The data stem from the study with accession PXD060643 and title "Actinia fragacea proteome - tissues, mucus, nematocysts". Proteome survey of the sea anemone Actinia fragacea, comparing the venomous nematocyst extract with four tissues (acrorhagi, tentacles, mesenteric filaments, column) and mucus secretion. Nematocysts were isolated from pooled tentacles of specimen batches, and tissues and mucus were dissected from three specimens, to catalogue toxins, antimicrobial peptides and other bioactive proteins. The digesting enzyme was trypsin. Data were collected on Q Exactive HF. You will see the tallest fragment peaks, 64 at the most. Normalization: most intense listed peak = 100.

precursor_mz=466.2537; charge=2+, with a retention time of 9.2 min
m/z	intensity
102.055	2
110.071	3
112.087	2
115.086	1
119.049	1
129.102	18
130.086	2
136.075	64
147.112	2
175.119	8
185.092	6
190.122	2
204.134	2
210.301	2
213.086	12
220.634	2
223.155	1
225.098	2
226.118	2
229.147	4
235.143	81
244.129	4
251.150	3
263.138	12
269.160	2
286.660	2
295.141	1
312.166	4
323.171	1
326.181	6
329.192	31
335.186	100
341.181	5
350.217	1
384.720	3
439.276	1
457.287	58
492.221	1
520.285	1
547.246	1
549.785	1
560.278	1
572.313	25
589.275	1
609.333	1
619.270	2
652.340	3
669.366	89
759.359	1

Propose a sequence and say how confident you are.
{"YVPDKPGR": 0.99}

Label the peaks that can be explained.
335.186 y6(2+), 669.366 y6, 235.143 a2, 136.075 imm. Y, 457.287 y4, 329.192 y3, 572.313 y5, 263.138 b2, 213.086 PD internal, 175.119 y1, 326.181 y6-H2O(2+), 185.092 PD-CO internal, 341.181 PDK internal, 312.166 y3-NH3, 244.129 DK internal, 229.147 y4(2+), 652.340 y6-NH3, 384.720 y7(2+), 286.660 y5(2+), 220.634 y4-NH3(2+), 112.087 imm. R-NH3, 439.276 y4-H2O

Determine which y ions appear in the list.
y1, y3, y4, y5, y6 and y7.

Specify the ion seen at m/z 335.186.
Peak m/z 335.186 -> y6(2+): the last 6 residues (PDKPGR), charge 2+.